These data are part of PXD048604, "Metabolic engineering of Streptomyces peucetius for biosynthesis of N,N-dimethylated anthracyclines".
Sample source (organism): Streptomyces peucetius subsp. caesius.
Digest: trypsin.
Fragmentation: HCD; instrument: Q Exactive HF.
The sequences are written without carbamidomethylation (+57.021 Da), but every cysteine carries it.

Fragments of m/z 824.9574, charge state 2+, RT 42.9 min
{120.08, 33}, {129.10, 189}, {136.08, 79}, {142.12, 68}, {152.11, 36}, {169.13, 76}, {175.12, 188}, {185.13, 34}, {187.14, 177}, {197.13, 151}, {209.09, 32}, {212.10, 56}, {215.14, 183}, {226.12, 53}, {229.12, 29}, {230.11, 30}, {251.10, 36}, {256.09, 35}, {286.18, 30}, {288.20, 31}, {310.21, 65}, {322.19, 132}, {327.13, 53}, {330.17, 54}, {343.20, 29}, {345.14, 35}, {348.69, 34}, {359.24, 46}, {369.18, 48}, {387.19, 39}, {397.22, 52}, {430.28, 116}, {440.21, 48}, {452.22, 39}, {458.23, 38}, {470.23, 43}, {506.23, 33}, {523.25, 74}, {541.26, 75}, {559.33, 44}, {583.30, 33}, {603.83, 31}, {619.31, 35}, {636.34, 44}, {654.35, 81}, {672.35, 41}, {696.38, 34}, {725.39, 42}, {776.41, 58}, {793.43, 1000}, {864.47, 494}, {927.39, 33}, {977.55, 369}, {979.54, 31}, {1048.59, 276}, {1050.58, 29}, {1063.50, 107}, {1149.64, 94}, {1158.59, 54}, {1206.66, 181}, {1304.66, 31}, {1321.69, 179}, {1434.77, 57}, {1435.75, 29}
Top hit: LTLDGTALAPHEAAIR (99%)
PTMs: none; Calculated mass: 1647.8944 Da; Error: +3.5 ppm; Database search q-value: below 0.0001
Labelled peaks:
175.12 y1
185.13 internal AL
187.14 a2
197.13 b2-H2O
212.10 internal GTA-H2O
215.14 b2
229.12 internal LD
230.11 internal GTA
286.18 internal TAL
288.20 y2
310.21 b3-H2O
330.17 internal TLD
343.20 internal GTAL
345.14 internal DGTA
359.24 y3
387.19 internal TLDG
430.28 y4
506.23 internal PHEAA
583.30 b6-H2O
603.83 y12 2+
654.35 b7-H2O
672.35 b7
696.38 y6
776.41 y7-NH3
793.43 y7
864.47 y8
977.55 y9
1048.59 y10
1149.64 y11
1206.66 y12
1304.66 y13-NH3
1321.69 y13
1434.77 y14